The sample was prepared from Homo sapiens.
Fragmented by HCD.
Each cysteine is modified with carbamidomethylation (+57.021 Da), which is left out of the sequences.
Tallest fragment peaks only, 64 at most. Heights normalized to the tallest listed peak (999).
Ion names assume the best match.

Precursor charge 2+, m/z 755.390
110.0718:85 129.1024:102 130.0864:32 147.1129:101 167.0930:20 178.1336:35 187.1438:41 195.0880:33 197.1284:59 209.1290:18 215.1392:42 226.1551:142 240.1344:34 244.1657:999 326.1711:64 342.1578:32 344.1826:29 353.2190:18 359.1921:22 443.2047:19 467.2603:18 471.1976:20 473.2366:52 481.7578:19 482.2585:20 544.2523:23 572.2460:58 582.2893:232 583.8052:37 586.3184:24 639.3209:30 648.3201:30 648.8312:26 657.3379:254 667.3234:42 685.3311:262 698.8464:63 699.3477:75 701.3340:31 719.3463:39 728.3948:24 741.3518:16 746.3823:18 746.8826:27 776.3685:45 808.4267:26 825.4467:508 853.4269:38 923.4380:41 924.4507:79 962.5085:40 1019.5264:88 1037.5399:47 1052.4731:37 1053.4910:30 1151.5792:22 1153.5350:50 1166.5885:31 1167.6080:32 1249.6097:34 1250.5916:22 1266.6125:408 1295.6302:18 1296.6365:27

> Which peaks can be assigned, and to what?
147.1129  y1 +K
244.1657  y2 +P
359.1921  y3 +D
473.2366  y4 +N
586.3184  y5 +I
728.3948  y7 +AA
825.4467  y8 +P
962.5085  y9 +H
481.7578  y9²⁺
1019.5264  y10 +G
1166.5885  y11 +F
583.8052  y11²⁺
1295.6302  y12 +E
648.3201  y12²⁺
698.8464  y13²⁺ +T
215.1392  b2 +IT
344.1826  b3 +E
685.3311  b6 +FGH
853.4269  b8 +PA
924.4507  b9 +A
1037.5399  b10 +I
1151.5792  b11 +N
1266.6125  b12 +D
129.1024  y1-H2O
130.0864  y1-NH3
226.1551  y2-H2O
808.4267  y8-NH3
639.3209  y12-H2O²⁺
197.1284  b2-H2O
326.1711  b3-H2O
667.3234  b6-H2O
187.1438  a2
657.3379  a6
746.3823  prec-H2O²⁺
746.8826  prec-NH3²⁺
167.0930  int(GH-CO)
195.0880  int(GH)
240.1344  int(PAA)
342.1578  int(FGH)
353.2190  int(PAAI)
467.2603  int(PAAIN)
471.1976  int(EFGH)
582.2893  int(PAAIND)
110.0718  Imm-H
482.2585  y9²⁺ M+1
699.3477  y13²⁺ M+1
1296.6365  y12 M+1

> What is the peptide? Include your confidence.
ITEFGHPAAINDPK (99%)

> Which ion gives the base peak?
m/z 244.1657 is labelled y2, which refers to the last 2 residues (PK), charge 1+.